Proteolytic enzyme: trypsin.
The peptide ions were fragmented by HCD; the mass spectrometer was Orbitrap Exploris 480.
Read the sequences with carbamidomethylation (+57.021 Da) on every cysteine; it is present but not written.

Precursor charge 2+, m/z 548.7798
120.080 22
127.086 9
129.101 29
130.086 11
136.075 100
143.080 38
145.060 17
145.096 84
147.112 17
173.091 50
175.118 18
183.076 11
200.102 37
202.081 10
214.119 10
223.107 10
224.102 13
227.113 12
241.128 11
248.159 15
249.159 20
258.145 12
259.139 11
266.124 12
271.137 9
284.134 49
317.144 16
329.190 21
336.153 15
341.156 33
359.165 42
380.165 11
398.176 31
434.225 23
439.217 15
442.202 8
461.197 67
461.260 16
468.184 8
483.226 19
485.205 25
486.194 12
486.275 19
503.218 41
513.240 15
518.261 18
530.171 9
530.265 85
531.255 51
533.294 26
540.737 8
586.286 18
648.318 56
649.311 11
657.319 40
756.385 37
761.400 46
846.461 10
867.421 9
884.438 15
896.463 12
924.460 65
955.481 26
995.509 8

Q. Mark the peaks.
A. 129.101 y1-18, 130.086 y1-17, 136.075 imm(Y), 145.096 a2, 147.112 y1, 173.091 b2, 248.159 y2, 258.145 y5-18^2+, 336.153 b3, 434.225 y4, 533.294 y5, 648.318 y6, 761.400 y7, 924.460 y8, 995.509 y9

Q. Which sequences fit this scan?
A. TAYLDVGETK (confident, 99%)

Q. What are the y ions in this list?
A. y1, y2, y4, y5, y6, y7, y8 and y9.

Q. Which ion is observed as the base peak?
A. The peak at m/z 136.075 comes from imm(Y), that is, the immonium ion of tyrosine.

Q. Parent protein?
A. NADH dehydrogenase [ubiquinone] 1 beta subcomplex subunit 6 (ndub-6, Q23597), residues 198 to 207.